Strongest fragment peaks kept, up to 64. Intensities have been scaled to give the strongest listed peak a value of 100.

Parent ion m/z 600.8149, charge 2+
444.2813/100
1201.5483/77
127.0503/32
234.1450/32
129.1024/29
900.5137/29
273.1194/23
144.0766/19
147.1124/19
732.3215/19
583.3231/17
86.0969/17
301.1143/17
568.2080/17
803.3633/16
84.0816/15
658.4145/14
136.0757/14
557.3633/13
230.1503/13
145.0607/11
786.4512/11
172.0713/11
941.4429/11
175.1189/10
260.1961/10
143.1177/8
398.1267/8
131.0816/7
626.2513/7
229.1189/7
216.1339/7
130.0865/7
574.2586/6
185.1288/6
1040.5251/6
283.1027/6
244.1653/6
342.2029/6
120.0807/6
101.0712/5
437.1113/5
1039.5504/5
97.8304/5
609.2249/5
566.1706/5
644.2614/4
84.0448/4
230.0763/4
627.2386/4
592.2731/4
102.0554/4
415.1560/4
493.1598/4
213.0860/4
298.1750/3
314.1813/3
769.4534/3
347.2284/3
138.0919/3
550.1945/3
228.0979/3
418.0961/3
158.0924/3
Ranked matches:
1. (cam)-NENQTLPISK (0.70)
2. NE(cam)NQTLPISK (0.20)
Source protein: Periplasmic beta-glucosidase (SAMN05444388_101366, A0A1M5GDM2)
Peak annotations under the best match:
147.11,y1
234.15,y2
347.23,y3
444.28,y4
557.36,y5
658.41,y6
900.51,y8
172.07,b1
301.11,b2
415.16,b3
644.26,b5
129.10,y1-H2O
130.09,y1-NH3
216.13,y2-H2O
283.10,b2-H2O
398.13,b3-NH3
626.25,b5-H2O
627.24,b5-NH3
144.08,a1
273.12,a2
298.18,int. PIS
84.04,imm E-H2O
84.08,imm K-NH3
86.10,imm L/I
101.07,imm Q
102.06,imm E

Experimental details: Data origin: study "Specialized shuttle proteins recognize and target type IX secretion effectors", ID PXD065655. The sample under study is from Flavobacterium johnsoniae. Sample conditions: strain: CJ1827 (streptomycin-resistant derivative of ATCC 17061); material: cell lysate; medium: Casitone Yeast Extract (CYE); extract: anti-GFP co-immunoprecipitation after DSSO cross-linking. For digestion, trypsin was used. Instrument = Q Exactive Plus. Charge deconvolution was applied to those fragments whose charge was readable.